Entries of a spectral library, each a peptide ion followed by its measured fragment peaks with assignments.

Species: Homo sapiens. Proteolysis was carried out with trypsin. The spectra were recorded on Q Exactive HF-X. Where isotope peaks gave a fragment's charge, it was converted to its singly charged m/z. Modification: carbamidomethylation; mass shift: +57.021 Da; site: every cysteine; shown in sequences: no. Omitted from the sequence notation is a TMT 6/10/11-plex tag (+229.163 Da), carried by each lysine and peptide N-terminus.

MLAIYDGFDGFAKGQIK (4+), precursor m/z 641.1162
110.071 ... 12
120.081 ... 91 <imm(F)>
136.076 ... 76 <imm(Y)>
175.119 ... 8
177.103 ... 11 <int GF-CO>
205.098 ... 8 <int GF>
230.171 ... 73 <whole tag>
248.181 ... 7
263.103 ... 6 <int FD>
279.098 ... 16 <int YD>
320.125 ... 7 <int DGF>
333.217 ... 6 <a1>
361.211 ... 19 <b1>
376.277 ... 43 <y1>
475.299 ... 7
477.324 ... 7
489.361 ... 19 <y2>
513.361 ... 6
517.336 ... 6 <a3>
545.333 ... 100 <b3>
613.426 ... 8
630.423 ... 6 <a4>
658.417 ... 69 <b4>
674.442 ... 19 <y4>
821.481 ... 8 <b5>
936.508 ... 14 <b6>
947.584 ... 23
993.530 ... 15 <b7>
1031.700 ... 20 <y5>
1077.609 ... 6
1102.737 ... 33 <y6>
1149.704 ... 7
1189.678 ... 6
1215.696 ... 9
1249.806 ... 10 <y7>
1265.732 ... 8
1306.828 ... 48 <y8>
1326.764 ... 8
1421.856 ... 37 <y9>
1625.946 ... 12 <y11>
Confidence: 99%

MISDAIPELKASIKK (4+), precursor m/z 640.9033
101.071 ... 7
110.072 ... 18
120.081 ... 23
136.076 ... 8
175.119 ... 6
230.171 ... 63 <whole tag>
248.182 ... 8
333.217 ... 6 <a1>
361.212 ... 14 <b1>
376.277 ... 28 <y1>
400.277 ... 6
463.309 ... 13
474.296 ... 6 <b2>
513.361 ... 9
523.346 ... 8
591.368 ... 11
600.394 ... 7 <int ELK>
601.397 ... 11
676.356 ... 37 <b4>
747.393 ... 31 <b5>
769.486 ... 7
826.509 ... 12
860.477 ... 14 <b6>
1004.690 ... 8 <y5>
1067.584 ... 7
1166.655 ... 7
1269.650 ... 6
1282.684 ... 22
1318.911 ... 6
1411.728 ... 13
1475.033 ... 17 <y7>
1511.792 ... 9
1539.787 ... 36
1545.006 ... 43
1671.827 ... 12
1701.129 ... 100 <y9>
2246.349 ... 6
2403.474 ... 19
2405.479 ... 50
2560.601 ... 90 <prec>
Confidence: 99%

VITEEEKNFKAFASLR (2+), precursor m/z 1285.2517
155.126 ... 4
156.123 ... 4
158.130 ... 2
158.136 ... 3
173.150 ... 4
175.119 ... 14 <y1>
230.171 ... 38 <whole tag>
288.203 ... 2 <y2>
301.244 ... 15 <a1>
329.239 ... 26 <b1>
375.236 ... 3 <y3>
414.328 ... 3 <a2>
442.323 ... 11 <b2>
446.273 ... 3 <y4>
543.371 ... 4 <b3>
593.342 ... 3 <y5>
664.379 ... 5 <y6>
672.414 ... 4 <b4>
801.457 ... 3 <b5>
930.500 ... 2 <b6>
1168.708 ... 3 <y8>
1282.749 ... 3 <y9>
1640.008 ... 8 <y10>
1769.051 ... 6 <y11>
1898.094 ... 6 <y12>
1906.130 ... 4 <b10>
1977.167 ... 3 <b11>
2027.137 ... 3 <y13>
2124.237 ... 3 <b12>
2128.185 ... 6 <y14>
2195.273 ... 2 <b13>
2241.269 ... 8 <y15>
2281.304 ... 2
2395.365 ... 6
2412.379 ... 23
2414.378 ... 7
2508.462 ... 6
2525.474 ... 4
2551.478 ... 20
2568.499 ... 100
Confidence: 99%

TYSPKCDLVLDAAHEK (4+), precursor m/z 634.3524
101.071 ... 4
110.071 ... 30 <imm(H)>
173.150 ... 4
175.119 ... 5
176.160 ... 4
230.171 ... 57 <whole tag>
303.178 ... 22
315.260 ... 10
343.255 ... 17
376.276 ... 28 <y1>
456.339 ... 7
505.319 ... 22 <y2>
581.314 ... 4 <b3>
642.378 ... 28 <y3>
672.415 ... 6
730.377 ... 4 <int PKCD>
733.535 ... 4
759.447 ... 5
784.454 ... 4 <y5>
786.547 ... 8
830.484 ... 5
943.672 ... 30
958.543 ... 7
1035.626 ... 6 <b5>
1229.799 ... 5
1268.693 ... 7
1310.684 ... 34 <b7>
1423.769 ... 13 <b8>
1445.876 ... 6
1522.837 ... 11 <b9>
1558.960 ... 8
1599.921 ... 8
1673.047 ... 4
1727.068 ... 4
1745.085 ... 49
1750.948 ... 18 <b11>
1821.986 ... 5 <b12>
1885.184 ... 5
1901.208 ... 100
1902.096 ... 5
Confidence: 99%